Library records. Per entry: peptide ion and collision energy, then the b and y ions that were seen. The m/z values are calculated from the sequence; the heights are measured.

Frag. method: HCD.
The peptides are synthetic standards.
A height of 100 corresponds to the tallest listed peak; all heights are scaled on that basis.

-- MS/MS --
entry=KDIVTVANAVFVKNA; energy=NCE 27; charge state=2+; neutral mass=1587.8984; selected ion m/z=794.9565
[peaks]
204.098, int 22 (y2)
244.129, int 33 (b2)
332.193, int 100 (y3)
357.213, int 34 (b3)
431.261, int 35 (y4)
456.282, int 53 (b4)
456.761, int 19 (b9++)
506.295, int 14 (b10++)
557.329, int 22 (b5)
578.330, int 38 (y5)
579.830, int 16 (b11++)
629.364, int 6 (b12++)
656.398, int 39 (b6)
677.398, int 8 (y6)
693.411, int 6 (b13++)
727.435, int 18 (b7)
748.435, int 9 (y7)
750.433, int 64 (b14++)
841.478, int 8 (b8)
862.478, int 18 (y8)
912.515, int 27 (b9)
933.515, int 47 (y9)
1011.583, int 66 (b10)
1032.584, int 25 (y10)
1133.631, int 57 (y11)
1158.652, int 60 (b11)
1232.700, int 24 (y12)
1257.720, int 82 (b12)
1345.784, int 13 (y13)
1385.815, int 7 (b13)
1460.811, int 12 (y14)

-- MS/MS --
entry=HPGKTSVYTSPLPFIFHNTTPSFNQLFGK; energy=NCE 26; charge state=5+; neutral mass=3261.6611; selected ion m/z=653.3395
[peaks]
147.113, int 14 (y1)
204.134, int 30 (y2)
235.119, int 15 (b2)
351.203, int 35 (y3)
385.865, int 5 (b11+++)
427.232, int 11 (y7++)
455.910, int 4 (b13+++)
464.287, int 29 (y4)
486.251, int 5 (b9++)
519.274, int 91 (y9++)
529.767, int 100 (b10++)
569.798, int 13 (y10++)
578.293, int 21 (b11++)
592.345, int 23 (y5)
608.315, int 6 (b6)
634.835, int 88 (b12++)
637.337, int 10 (b17+++)
665.676, int 9 (y17+++)
675.351, int 7 (b18+++)
703.370, int 12 (y18+++)
706.388, int 56 (y6)
707.383, int 26 (b7)
709.034, int 17 (b19+++)
742.716, int 22 (b20+++)
756.896, int 11 (b14++)
798.414, int 26 (y21+++)
804.078, int 12 (b22+++)
819.407, int 6 (y14++)
853.457, int 27 (y7)
940.489, int 28 (y8)
998.010, int 27 (y17++)
1020.519, int 9 (b27+++)
1037.542, int 28 (y9)

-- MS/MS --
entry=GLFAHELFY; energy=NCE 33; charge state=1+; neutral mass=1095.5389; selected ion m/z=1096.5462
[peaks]
171.113, int 1 (b2)
318.181, int 16 (b3)
329.150, int 3 (y2)
389.218, int 6 (b4)
526.277, int 37 (b5)
655.320, int 100 (b6)
708.335, int 14 (y5)
768.404, int 43 (b7)
779.372, int 2 (y6)
915.472, int 17 (b8)
926.441, int 1 (y7)

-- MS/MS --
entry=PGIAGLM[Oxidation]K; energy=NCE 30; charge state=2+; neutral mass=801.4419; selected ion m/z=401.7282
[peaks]
147.113, int 26 (y1)
155.081, int 100 (b2)
268.166, int 36 (b3)
294.148, int 36 (y2)
324.691, int 1 (y6++)
339.203, int 15 (b4)
396.224, int 14 (b5)
407.232, int 6 (y3)
464.254, int 34 (y4)
509.308, int 21 (b6)
535.291, int 71 (y5)
648.375, int 28 (y6)
656.344, int 2 (b7)
705.396, int 93 (y7)

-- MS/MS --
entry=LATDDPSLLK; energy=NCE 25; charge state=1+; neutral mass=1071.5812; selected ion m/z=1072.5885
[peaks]
260.197, int 2 (y2)
286.176, int 1 (b3)
373.281, int 2 (y3)
460.313, int 1 (y4)
516.230, int 5 (b5)
557.366, int 100 (y5)
613.283, int 1 (b6)
672.393, int 15 (y6)
700.315, int 7 (b7)
787.420, int 2 (y7)
813.399, int 18 (b8)
888.467, int 5 (y8)
926.483, int 13 (b9)
959.504, int 1 (y9)

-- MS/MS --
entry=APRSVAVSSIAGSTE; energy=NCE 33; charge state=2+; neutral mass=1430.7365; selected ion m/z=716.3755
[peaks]
148.060, int 34 (y1)
169.097, int 1 (b2)
249.108, int 100 (y2)
325.198, int 5 (b3)
336.140, int 13 (y3)
341.206, int 8 (b7++)
384.722, int 4 (b8++)
393.162, int 7 (y4)
412.230, int 3 (b4)
428.238, int 19 (b9++)
464.199, int 21 (y5)
484.780, int 13 (b10++)
511.299, int 14 (b5)
520.298, int 9 (b11++)
548.809, int 6 (b12++)
577.283, int 5 (y6)
582.336, int 22 (b6)
592.325, int 2 (b13++)
681.404, int 47 (b7)
751.347, int 1 (y8)
768.436, int 20 (b8)
855.468, int 67 (b9)
968.552, int 66 (b10)
1039.589, int 71 (b11)
1096.611, int 52 (b12)
1183.643, int 30 (b13)
1263.654, int 1 (y13)
1284.691, int 1 (b14)

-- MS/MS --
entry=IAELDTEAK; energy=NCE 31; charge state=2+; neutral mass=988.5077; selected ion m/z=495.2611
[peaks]
147.113, int 7 (y1)
185.128, int 52 (b2)
218.150, int 17 (y2)
314.171, int 14 (b3)
347.193, int 7 (y3)
448.240, int 23 (y4)
563.267, int 29 (y5)
676.351, int 42 (y6)
805.394, int 93 (y7)
876.431, int 100 (y8)

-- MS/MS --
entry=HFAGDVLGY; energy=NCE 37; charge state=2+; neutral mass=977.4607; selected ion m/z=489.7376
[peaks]
182.081, int 100 (y1)
239.103, int 54 (y2)
285.135, int 51 (b2)
356.172, int 6 (b3)
413.193, int 5 (b4)
528.220, int 62 (b5)
627.289, int 45 (b6)
740.373, int 3 (b7)
797.394, int 2 (b8)

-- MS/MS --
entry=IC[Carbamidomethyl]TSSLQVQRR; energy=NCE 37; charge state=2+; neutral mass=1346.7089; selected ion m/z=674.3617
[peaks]
175.119, int 100 (y1)
274.122, int 41 (b2)
443.764, int 7 (y7++)
487.281, int 8 (y8++)
537.804, int 20 (y9++)
617.820, int 72 (y10++)
973.554, int 9 (y8)
1074.601, int 23 (y9)
1173.604, int 6 (b10)
1234.632, int 9 (y10)

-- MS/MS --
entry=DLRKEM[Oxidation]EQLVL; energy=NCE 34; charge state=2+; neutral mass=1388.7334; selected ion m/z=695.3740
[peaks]
132.102, int 32 (y1)
229.118, int 19 (b2)
231.170, int 38 (y2)
385.219, int 36 (b3)
395.200, int 15 (b6++)
459.721, int 20 (b7++)
513.314, int 14 (b4)
523.750, int 93 (b8++)
580.292, int 100 (b9++)
629.827, int 33 (b10++)
637.860, int 7 (y10++)
642.357, int 25 (b5)
789.392, int 16 (b6)
918.435, int 29 (b7)
1046.494, int 36 (b8)
1159.578, int 20 (b9)

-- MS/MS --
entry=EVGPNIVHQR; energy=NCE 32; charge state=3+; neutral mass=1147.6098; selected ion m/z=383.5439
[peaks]
175.119, int 29 (y1)
220.622, int 12 (y3++)
229.118, int 3 (b2)
270.156, int 10 (y4++)
303.178, int 30 (y2)
326.698, int 9 (y5++)
383.720, int 17 (y6++)
423.727, int 4 (b8++)
432.246, int 17 (y7++)
440.236, int 85 (y3)
460.757, int 19 (y8++)
539.305, int 100 (y4)
652.389, int 36 (y5)
766.432, int 42 (y6)

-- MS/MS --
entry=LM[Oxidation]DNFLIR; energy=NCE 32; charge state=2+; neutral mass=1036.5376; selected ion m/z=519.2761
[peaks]
175.119, int 30 (y1)
261.127, int 15 (b2)
288.203, int 17 (y2)
331.703, int 1 (y5++)
376.154, int 5 (b3)
401.287, int 18 (y3)
462.734, int 13 (y7++)
548.355, int 16 (y4)
637.265, int 3 (b5)
662.398, int 30 (y5)
750.349, int 1 (b6)
777.425, int 100 (y6)
863.433, int 1 (b7)
924.461, int 22 (y7)